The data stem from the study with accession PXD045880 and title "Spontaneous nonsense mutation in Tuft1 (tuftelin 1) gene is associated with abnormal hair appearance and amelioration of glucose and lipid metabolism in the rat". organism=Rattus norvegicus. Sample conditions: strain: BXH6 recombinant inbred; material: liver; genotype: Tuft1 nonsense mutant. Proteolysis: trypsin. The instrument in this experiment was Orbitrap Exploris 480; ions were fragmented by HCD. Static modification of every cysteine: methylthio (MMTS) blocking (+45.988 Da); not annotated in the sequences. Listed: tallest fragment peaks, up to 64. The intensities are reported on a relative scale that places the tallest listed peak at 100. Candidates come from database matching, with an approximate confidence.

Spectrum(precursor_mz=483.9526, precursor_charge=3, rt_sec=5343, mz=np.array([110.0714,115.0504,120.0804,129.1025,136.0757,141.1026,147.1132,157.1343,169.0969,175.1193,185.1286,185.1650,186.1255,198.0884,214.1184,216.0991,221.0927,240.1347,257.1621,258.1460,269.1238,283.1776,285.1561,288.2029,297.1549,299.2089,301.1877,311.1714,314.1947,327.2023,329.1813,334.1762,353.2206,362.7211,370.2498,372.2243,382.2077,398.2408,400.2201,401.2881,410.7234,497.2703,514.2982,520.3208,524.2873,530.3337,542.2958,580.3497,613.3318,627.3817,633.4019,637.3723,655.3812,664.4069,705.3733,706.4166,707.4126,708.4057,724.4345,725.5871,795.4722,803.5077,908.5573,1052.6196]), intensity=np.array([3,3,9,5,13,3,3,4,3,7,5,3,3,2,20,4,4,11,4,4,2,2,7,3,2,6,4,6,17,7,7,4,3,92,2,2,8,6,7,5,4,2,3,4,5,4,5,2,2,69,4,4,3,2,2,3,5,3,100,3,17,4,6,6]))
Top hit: GGVIAGSLAPPELIR 0.99
Theoretical neutral mass: 1448.8351 Da; Error: +0.6 ppm; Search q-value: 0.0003; From protein: Medium-chain acyl-CoA ligase ACSF2, mitochondrial (Acsf2, Q499N5); Neutral mass: 1448.836 Da
Explained peaks: 175.1193 = y(1); 288.2029 = y(2); 401.2881 = y(3); 530.3337 = y(4); 627.3817 = y(5); 314.1947 = y(5)++; 724.4345 = y(6); 362.7211 = y(6)++; 795.4722 = y(7); 908.5573 = y(8); 1052.6196 = y(10); 115.0504 = b(2); 214.1184 = b(3); 327.2023 = b(4); 398.2408 = b(5); 542.2958 = b(7); 655.3812 = b(8); 707.4126 = y(6)-NH3; 524.2873 = b(7)-H2O; 637.3723 = b(8)-H2O; 708.4057 = b(9)-H2O; 186.1255 = a(3); 299.2089 = a(4); 514.2982 = a(7); 141.1026 = int. AP-CO; 157.1343 = int. IA-CO; 169.0969 = int. AP; 185.1286 = int. IA; 198.0884 = int. AGS-H2O; 216.0991 = int. AGS; 240.1347 = int. GSL-H2O; 258.1460 = int. GSL; 329.1813 = int. IAGS